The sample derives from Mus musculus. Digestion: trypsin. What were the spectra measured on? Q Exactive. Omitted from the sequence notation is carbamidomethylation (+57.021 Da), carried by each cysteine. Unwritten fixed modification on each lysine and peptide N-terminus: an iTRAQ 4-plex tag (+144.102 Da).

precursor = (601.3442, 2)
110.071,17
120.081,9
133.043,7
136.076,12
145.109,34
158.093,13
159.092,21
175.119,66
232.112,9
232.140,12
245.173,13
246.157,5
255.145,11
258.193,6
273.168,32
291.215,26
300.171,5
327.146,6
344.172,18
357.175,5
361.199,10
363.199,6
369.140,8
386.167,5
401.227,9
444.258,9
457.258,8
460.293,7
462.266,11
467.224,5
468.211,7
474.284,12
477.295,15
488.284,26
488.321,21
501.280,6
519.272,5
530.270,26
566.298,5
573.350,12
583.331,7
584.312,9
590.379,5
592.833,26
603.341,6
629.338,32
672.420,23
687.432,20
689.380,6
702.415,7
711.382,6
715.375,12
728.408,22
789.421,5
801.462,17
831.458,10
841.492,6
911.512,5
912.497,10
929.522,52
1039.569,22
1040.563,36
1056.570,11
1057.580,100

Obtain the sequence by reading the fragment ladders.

The precursor is at m/z 601.3442, its charge is 2+, and its neutral mass is 1200.674 Da.

y series, read from the C-terminus, beginning at water plus a proton (19.018):
y1 175.119: +156.101 = R
y2 361.199: +186.080 = W
y3 474.284: +113.085 = L/I
y4 573.350: +99.066 = V
y5 672.420: +99.070 = V
y6 801.462: +129.042 = E
y7 929.522: +128.060 = Q
Gap between the last y ion and the whole peptide (MH+): 272.16 = Q with the terminal +144.10

The b ions, taken from the N-terminus, build up from a proton (1.007):
b1 273.168: +272.161 = Q with the terminal +144.10
b2 401.227: +128.059 = Q
b3 530.270: +129.043 = E
b4 629.338: +99.068 = V
b5 728.408: +99.070 = V
b6 841.492: +113.084 = L/I
End of the b ladder to MH+ - H2O: 342.18 = a gap, perhaps R + W

The spectrum is assigned to QQEVVLWR, calculated mass 1200.674 Da. These steps cannot tell L from I.

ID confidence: 99%
Interpreted peaks:
m/z 145.109: tag ion
m/z 158.093: y1-17
m/z 159.092: imm(W)
m/z 175.119: y1
m/z 245.173: a1
m/z 273.168: b1
m/z 300.171: int. LW
m/z 344.172: y2-17
m/z 357.175: int. QEV
m/z 361.199: y2
m/z 401.227: b2
m/z 457.258: y3-17
m/z 474.284: y3
m/z 530.270: b3
m/z 573.350: y4
m/z 592.833: prec-17^2
m/z 629.338: b4
m/z 672.420: y5
m/z 711.382: b5-17
m/z 728.408: b5
m/z 801.462: y6
m/z 841.492: b6
m/z 911.512: y7-18
m/z 912.497: y7-17
m/z 929.522: y7